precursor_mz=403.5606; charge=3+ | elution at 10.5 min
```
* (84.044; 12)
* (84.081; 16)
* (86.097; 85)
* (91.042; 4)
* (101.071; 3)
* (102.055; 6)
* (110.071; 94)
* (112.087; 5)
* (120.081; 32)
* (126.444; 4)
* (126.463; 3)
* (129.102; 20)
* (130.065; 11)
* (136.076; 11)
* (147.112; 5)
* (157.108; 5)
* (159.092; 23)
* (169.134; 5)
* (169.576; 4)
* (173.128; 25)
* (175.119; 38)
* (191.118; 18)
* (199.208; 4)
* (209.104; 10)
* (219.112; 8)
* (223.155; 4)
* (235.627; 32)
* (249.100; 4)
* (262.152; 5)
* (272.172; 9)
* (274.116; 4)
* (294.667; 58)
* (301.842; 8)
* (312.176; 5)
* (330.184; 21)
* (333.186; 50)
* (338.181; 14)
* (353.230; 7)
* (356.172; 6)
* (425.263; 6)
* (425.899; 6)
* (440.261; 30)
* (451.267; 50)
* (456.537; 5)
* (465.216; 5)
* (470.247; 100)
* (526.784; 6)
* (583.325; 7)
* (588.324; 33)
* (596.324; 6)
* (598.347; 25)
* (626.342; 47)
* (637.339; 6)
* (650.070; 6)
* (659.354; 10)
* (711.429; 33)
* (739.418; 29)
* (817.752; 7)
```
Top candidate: RPVSWIHASR
Reliability: firm
Chemical formula: C54H85N19O13; Theoretical neutral mass: 1207.6574 Da; Error: +2.1 ppm; Bonds covered: 8 of 9; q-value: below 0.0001; Organism: Sordaria macrospora; Observed mass: 1207.660 Da; Order not fixed by the main ion series: P2-V3
Annotated peaks: 470.247: y4, 110.071: H immonium, 86.097: L/I immonium, 333.186: y3, 626.342: b5, 175.119: y1, 711.429: a6, 235.627: y4^2, 440.261: b4, 739.418: b6, 598.347: a5, 159.092: W immonium, 209.104: internal-HA, 583.325: y5, 353.230: b3, 526.784: y9^2, 262.152: y2, 112.087: R-NH3 immonium, 157.108: y1-H2O

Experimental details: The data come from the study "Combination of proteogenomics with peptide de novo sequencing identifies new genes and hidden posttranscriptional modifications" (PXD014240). Organism of origin: Sordaria macrospora. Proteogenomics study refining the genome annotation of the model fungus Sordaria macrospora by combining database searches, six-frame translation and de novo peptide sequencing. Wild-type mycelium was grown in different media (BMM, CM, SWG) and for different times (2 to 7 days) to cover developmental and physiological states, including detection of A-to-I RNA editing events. Sample conditions: strain: R19027 (wild type); genotype: wild type; genome: PRJNA391581; material: mycelium; time: 7 days; medium: BMM liquid medium; method: trypsin digestion, pH 8. Enzymatic digestion was performed using trypsin.